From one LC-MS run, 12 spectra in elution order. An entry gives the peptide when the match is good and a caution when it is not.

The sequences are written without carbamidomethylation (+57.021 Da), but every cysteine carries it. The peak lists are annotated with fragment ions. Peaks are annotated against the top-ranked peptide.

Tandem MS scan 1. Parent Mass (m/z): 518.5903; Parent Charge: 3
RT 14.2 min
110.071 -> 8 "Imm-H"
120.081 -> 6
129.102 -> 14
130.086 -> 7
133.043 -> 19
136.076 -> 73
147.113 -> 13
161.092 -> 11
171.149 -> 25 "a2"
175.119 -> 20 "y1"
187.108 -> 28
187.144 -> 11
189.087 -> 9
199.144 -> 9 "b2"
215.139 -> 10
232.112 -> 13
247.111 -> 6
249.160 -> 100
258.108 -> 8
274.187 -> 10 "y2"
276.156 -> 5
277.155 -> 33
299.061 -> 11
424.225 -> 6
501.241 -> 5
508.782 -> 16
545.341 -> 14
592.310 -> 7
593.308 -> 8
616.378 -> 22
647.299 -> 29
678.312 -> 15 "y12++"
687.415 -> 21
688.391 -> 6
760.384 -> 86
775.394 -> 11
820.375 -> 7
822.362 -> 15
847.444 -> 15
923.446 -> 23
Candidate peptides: {"VVAGELNHDDTEVR": "weak"}

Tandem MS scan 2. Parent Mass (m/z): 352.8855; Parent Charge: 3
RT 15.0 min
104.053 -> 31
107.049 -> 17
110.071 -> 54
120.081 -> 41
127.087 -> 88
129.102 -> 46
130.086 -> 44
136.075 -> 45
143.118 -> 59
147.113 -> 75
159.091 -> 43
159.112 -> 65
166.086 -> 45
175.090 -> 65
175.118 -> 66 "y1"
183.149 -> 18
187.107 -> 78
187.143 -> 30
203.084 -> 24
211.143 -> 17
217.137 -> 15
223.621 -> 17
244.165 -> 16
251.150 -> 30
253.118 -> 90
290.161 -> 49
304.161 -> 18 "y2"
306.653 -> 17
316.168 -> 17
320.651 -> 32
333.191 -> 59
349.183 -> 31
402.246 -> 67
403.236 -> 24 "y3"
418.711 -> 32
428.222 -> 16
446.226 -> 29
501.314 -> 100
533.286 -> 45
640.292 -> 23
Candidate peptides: {"KPLITTVER": "strong"}
Modified residues: none
Chemical formula: C47H85N13O14
Matched intensity: 6%
Order not shown by the fragments: K1-T6

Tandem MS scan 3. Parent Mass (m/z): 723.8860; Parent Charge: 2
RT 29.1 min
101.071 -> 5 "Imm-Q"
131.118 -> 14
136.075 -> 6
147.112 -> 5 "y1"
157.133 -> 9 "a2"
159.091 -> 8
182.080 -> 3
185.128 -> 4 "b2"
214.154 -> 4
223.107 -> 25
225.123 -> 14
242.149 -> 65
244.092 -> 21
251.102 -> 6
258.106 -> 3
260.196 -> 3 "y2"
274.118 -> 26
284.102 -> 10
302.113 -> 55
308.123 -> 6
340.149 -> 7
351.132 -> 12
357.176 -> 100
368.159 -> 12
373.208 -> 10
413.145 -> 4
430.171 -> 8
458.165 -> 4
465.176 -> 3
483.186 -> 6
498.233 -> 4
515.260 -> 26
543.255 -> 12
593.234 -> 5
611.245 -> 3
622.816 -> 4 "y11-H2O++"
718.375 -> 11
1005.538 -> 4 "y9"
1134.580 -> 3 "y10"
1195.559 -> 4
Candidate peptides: {"AIQESSCNALLLK": "strong"}
Modified residues: only the fixed ones
Chemical formula: C61H107N17O21S
Matched intensity: 7%
Order not shown by the fragments: A1-I2, S5-L11

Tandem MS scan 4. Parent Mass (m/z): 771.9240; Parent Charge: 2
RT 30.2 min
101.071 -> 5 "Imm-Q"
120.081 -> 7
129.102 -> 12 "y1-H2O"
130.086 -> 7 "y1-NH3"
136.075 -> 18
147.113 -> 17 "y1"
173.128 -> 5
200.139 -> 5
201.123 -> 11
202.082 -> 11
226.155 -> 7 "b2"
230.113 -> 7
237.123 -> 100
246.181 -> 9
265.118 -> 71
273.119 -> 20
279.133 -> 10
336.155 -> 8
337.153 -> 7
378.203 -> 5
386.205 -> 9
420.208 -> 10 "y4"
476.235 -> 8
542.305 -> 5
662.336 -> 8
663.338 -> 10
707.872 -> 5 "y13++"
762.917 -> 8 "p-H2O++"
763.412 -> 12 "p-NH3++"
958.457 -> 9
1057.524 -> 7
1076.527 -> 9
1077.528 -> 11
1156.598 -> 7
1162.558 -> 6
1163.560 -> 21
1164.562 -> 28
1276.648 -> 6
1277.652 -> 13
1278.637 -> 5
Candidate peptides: {"KPEDLQLSIVSGEK": "strong"}
Modified residues: none
Chemical formula: C67H115N17O24
Matched intensity: 15%
Order not shown by the fragments: E3-V10, S11-E13

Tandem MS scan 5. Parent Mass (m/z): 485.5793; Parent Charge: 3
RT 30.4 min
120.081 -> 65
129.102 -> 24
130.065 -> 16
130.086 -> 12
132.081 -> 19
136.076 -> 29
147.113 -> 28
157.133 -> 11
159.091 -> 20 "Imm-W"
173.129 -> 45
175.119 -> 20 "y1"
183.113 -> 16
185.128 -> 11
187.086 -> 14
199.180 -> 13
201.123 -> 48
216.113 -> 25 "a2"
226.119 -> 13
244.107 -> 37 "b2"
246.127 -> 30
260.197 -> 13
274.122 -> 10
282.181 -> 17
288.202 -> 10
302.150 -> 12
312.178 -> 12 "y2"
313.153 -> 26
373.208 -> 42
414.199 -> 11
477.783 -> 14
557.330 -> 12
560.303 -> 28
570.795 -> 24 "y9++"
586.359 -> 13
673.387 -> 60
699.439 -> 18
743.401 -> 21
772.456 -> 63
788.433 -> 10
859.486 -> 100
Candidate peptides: {"GWAPQTM[Oxidation]ILEHR": "strong"}
Modified residues: oxidation on M7
Chemical formula: C64H99N19O18S
Matched intensity: 14%
Order not shown by the fragments: G1-W2, P4-E10

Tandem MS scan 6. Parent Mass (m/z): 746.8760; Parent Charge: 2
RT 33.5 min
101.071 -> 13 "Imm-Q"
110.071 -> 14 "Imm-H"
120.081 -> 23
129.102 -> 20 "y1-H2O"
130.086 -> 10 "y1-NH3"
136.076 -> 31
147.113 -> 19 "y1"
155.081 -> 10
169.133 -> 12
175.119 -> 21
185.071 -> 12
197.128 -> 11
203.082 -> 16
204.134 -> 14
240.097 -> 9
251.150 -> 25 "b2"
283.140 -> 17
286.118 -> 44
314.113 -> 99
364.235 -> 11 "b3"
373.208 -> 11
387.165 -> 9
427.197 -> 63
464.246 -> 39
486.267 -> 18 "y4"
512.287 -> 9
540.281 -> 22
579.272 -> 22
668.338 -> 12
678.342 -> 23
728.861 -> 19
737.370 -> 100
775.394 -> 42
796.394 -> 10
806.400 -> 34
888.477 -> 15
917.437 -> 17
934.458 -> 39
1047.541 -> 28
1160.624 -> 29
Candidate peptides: {"LHIWNDLDPNQK": "strong"}
Modified residues: none
Chemical formula: C67H101N19O20
Matched intensity: 13%
Order not shown by the fragments: L1-H2, W4-D8, P9-Q11

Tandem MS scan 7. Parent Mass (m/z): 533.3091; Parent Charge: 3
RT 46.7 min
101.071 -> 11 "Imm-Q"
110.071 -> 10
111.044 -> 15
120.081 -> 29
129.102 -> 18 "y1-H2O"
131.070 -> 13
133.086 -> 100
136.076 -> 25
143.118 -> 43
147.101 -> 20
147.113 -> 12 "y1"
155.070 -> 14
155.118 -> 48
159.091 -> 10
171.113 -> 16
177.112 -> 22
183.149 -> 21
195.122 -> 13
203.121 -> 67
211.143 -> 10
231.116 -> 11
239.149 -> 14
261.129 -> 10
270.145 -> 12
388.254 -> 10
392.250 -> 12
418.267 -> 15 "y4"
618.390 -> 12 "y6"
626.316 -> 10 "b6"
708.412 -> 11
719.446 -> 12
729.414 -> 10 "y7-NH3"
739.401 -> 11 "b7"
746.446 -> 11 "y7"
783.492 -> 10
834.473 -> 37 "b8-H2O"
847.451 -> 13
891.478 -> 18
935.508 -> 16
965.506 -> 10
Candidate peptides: {"APIEQSLIQTVGITK": "strong"}
Modified residues: none
Chemical formula: C71H124N18O23
Matched intensity: 19%
Order not shown by the fragments: A1-S6, T10-V11, G12-T14

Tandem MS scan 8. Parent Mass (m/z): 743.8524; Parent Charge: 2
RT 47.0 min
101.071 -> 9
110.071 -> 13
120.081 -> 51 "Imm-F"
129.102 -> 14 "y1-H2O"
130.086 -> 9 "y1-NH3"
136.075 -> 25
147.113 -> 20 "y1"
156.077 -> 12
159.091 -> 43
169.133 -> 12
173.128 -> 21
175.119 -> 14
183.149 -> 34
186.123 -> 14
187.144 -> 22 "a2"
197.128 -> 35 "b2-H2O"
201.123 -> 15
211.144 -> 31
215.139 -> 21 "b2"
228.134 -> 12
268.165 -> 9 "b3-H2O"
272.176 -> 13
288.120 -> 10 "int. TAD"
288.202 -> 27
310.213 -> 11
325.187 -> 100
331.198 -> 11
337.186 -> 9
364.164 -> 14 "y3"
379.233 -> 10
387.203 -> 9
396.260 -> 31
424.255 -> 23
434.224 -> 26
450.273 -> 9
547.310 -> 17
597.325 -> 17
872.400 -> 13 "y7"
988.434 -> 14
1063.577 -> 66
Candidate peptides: {"LTADDVFM[Oxidation]TLGCK": "strong"}
Modified residues: oxidation on M8
Chemical formula: C63H103N15O22S2
Matched intensity: 25%
Order not shown by the fragments: L1-T2, A3-V6, F7-L10, G11-C12

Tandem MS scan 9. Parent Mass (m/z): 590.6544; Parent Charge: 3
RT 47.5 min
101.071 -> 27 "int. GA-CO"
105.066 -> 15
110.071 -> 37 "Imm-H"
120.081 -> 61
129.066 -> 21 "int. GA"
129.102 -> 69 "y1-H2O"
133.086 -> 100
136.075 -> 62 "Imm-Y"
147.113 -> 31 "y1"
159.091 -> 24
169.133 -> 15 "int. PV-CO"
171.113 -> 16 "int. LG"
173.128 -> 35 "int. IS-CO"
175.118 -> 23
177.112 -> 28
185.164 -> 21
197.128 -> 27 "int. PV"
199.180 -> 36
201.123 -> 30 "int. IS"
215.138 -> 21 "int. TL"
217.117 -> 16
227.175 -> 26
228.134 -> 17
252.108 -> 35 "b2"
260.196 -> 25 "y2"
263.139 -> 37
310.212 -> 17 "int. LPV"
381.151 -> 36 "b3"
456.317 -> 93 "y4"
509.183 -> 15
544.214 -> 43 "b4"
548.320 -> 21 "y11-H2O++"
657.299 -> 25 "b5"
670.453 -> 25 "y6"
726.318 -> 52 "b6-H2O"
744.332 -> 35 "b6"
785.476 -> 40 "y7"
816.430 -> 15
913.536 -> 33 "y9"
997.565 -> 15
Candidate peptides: {"NHEYISLGADTLPVLK": "very strong"}
Modified residues: none
Chemical formula: C80H128N20O25
Matched intensity: 66%
Order not shown by the fragments: N1-H2, G8-A9, T11-L12, P13-V14

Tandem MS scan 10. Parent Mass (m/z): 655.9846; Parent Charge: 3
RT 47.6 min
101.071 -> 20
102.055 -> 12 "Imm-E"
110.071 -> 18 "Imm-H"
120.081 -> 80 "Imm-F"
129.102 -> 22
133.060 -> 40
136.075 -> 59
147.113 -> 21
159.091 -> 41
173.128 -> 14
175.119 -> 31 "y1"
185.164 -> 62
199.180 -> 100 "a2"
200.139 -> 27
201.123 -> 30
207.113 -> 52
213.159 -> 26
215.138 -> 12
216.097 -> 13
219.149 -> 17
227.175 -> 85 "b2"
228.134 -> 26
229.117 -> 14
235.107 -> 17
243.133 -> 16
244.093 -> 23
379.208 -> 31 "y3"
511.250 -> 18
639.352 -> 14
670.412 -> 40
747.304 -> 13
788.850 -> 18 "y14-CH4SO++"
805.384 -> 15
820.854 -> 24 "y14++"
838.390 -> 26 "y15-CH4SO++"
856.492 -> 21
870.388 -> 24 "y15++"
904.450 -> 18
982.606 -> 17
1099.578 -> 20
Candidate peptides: {"ILVFDEADHM[Oxidation]LATDGFR": "strong"}
Modified residues: oxidation on M10
Chemical formula: C87H132N22O28S
Matched intensity: 38%
Order not shown by the fragments: F4-D14, G15-F16

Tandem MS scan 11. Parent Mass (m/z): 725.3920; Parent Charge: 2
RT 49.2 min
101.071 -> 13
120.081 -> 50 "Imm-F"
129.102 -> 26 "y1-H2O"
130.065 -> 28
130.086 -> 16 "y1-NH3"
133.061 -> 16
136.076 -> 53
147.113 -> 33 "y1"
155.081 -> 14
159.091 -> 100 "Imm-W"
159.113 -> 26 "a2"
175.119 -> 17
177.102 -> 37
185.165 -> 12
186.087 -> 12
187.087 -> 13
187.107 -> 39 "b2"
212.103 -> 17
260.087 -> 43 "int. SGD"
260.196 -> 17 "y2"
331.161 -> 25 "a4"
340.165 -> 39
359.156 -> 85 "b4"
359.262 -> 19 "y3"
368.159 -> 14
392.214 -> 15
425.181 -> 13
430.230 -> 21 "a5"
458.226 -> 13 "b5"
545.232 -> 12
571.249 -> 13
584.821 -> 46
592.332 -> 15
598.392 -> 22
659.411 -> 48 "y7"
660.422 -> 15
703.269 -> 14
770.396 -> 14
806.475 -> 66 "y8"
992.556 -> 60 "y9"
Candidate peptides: {"VSGDVWFGSGVVLK": "very strong"}
Modified residues: none
Chemical formula: C68H104N16O19
Matched intensity: 60%
Order not shown by the fragments: V1-S2, G3-D4, G8-V11

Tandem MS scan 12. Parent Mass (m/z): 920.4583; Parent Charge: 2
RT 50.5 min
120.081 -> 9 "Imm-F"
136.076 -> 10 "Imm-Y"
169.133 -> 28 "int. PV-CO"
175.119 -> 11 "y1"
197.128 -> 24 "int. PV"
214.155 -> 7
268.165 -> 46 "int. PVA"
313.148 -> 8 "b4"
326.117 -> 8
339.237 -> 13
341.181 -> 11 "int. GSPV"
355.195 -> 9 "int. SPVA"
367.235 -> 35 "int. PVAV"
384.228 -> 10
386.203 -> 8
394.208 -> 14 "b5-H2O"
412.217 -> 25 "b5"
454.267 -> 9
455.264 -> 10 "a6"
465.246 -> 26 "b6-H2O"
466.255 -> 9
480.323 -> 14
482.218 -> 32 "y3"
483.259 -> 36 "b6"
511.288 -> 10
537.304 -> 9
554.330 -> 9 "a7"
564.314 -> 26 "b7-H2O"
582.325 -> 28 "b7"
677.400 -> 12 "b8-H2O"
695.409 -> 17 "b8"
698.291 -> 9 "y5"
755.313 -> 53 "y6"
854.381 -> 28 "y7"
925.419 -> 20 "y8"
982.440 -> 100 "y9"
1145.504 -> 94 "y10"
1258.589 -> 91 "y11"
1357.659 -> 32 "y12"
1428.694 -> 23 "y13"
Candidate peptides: {"AGSPVAVLYGAVGTDCFR": "very strong"}
Modified residues: only the fixed ones
Chemical formula: C81H126N22O25S
Matched intensity: 90%
Order not shown by the fragments: A1-P4, T14-D15, C16-F17

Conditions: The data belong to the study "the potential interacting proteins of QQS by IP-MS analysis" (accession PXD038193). Origin (species): Arabidopsis thaliana. Experimental condition: material: anthers; time: flower stage 12-15; genotype: wild type; extract: anti-FLAG immunoprecipitation. Digestion: trypsin. The fragmentation method was HCD, and the measurements were made on LTQ.